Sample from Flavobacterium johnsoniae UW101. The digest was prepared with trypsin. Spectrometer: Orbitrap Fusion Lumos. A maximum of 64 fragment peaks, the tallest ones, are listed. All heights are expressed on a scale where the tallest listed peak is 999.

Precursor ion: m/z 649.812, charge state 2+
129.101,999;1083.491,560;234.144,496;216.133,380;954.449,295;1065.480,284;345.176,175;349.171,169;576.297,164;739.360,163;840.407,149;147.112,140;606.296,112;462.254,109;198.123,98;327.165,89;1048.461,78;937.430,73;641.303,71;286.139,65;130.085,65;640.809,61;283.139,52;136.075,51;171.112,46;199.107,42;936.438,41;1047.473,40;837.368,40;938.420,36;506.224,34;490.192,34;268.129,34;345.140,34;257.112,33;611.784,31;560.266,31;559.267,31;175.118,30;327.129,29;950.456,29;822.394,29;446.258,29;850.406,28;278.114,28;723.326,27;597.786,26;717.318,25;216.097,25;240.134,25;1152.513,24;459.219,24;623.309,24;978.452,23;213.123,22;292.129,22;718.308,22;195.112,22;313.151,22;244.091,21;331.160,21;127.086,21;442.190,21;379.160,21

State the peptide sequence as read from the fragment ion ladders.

The precursor m/z of 649.812 at charge 2+ translates to a neutral mass of 1297.609 Da.

y ladder, read from the C-terminal end, beginning with water plus a proton (19.018):
y1 147.112: +128.094 = K
y2 234.144: +87.032 = S
y3 349.171: +115.027 = D
y4 462.254: +113.083 = L/I
y5 576.297: +114.043 = N
y6 739.360: +163.063 = Y
y7 840.407: +101.047 = T
y8 954.449: +114.042 = N
y9 1083.491: +129.042 = E
Gap between the last y ion and the whole peptide (MH+): 215.13 = a mass that would fit K + S

For the b series, read from the N-terminus and start from a proton (1.007):
b2 216.133: +215.126 = a mass that would fit K + S
b3 345.176: +129.043 = E
b4 459.219: +114.043 = N
b5 560.266: +101.047 = T
b6 723.326: +163.060 = Y
b7 837.368: +114.042 = N
b8 950.456: +113.088 = L/I
b9 1065.480: +115.024 = D
b10 1152.513: +87.033 = S
From the final b ion to the full peptide (MH+, water subtracted): 128.09 = K

That gives {215.126}ENTYNLDSK; these steps do not settle the rest. Any L could be I.

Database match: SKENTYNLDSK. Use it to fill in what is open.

The gap of 215.126 is SK, calculated 215.127.
Total: 1297.615 Da calculated, 1297.609 Da from the precursor.

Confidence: very strong, 99%
Explained peaks: 147.112 = y1; 234.144 = y2; 349.171 = y3; 462.254 = y4; 576.297 = y5; 739.360 = y6; 840.407 = y7; 954.449 = y8; 1083.491 = y9; 606.296 = y10^2+; 216.133 = b2; 345.176 = b3; 459.219 = b4; 560.266 = b5; 723.326 = b6; 837.368 = b7; 950.456 = b8; 1065.480 = b9; 1152.513 = b10; 129.101 = y1-18; 130.085 = y1-17; 331.160 = y3-18; 559.267 = y5-17; 822.394 = y7-18; 936.438 = y8-18; 937.430 = y8-17; 597.786 = y10-17^2+; 198.123 = b2-18; 199.107 = b2-17; 327.165 = b3-18; 442.190 = b4-17; 1047.473 = b9-18; 1048.461 = b9-17; 640.809 = prec-18^2+; 641.303 = prec-17^2+; 216.097 = int(NT); 244.091 = int(EN); 278.114 = int(YN); 327.129 = int(ENT-18); 345.140 = int(ENT); 379.160 = int(NTY); 506.224 = int(YNLD); 136.075 = imm(Y)